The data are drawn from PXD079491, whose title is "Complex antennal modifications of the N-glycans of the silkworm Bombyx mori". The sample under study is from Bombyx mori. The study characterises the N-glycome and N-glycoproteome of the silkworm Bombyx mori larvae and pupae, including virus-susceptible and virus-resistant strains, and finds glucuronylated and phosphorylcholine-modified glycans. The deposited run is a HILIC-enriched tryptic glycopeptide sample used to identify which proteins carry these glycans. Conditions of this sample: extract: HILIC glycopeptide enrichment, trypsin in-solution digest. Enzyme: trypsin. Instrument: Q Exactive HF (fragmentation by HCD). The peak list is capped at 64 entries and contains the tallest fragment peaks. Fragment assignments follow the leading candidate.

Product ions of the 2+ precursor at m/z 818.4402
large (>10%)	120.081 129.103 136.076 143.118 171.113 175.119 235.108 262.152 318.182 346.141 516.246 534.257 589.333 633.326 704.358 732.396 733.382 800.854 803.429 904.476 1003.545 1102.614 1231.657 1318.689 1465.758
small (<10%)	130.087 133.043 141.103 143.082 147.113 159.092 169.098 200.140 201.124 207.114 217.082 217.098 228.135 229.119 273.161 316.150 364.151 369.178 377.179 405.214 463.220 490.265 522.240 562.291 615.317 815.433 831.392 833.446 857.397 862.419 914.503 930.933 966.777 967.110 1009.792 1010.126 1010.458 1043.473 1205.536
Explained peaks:
m/z 175.12: y1+ +R
m/z 262.15: y2+ +S
m/z 377.18: y3+ +D
m/z 490.27: y4+ +L
m/z 589.33: y5+ +V
m/z 704.36: y6+ +D
m/z 803.43: y7+ +V
m/z 904.48: y8+ +T
m/z 1003.55: y9+ +V
m/z 1102.61: y10+ +V
m/z 1231.66: y11+ +E
m/z 1318.69: y12+ +S
m/z 1465.76: y13+ +F
m/z 733.38: y13++
m/z 171.11: b2+ +AV
m/z 318.18: b3+ +F
m/z 405.21: b4+ +S
m/z 534.26: b5+ +E
m/z 633.33: b6+ +V
m/z 732.40: b7+ +V
m/z 833.45: b8+ +T
m/z 516.25: b5-H2O+
m/z 615.32: b6-H2O+
m/z 815.43: b8-H2O+
m/z 914.50: b9-H2O+
m/z 143.12: a2+
m/z 201.12: internal VT
m/z 207.11: internal FS-CO
m/z 217.08: internal SE
m/z 217.10: internal FS-H2O
m/z 229.12: internal EV
m/z 235.11: internal FS
m/z 316.15: internal SEV
m/z 346.14: internal FSE-H2O
m/z 364.15: internal FSE
m/z 463.22: internal VFSE
m/z 120.08: Imm-F
Candidates:
1) AVFSEVVTVDVLDSR: very high
PTMs: none
Formula: C72H118N18O25
Explained intensity: 79%
Backbone bonds with an ion: 13 of 14
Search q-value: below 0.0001
Precursor neutral mass: 1634.866 Da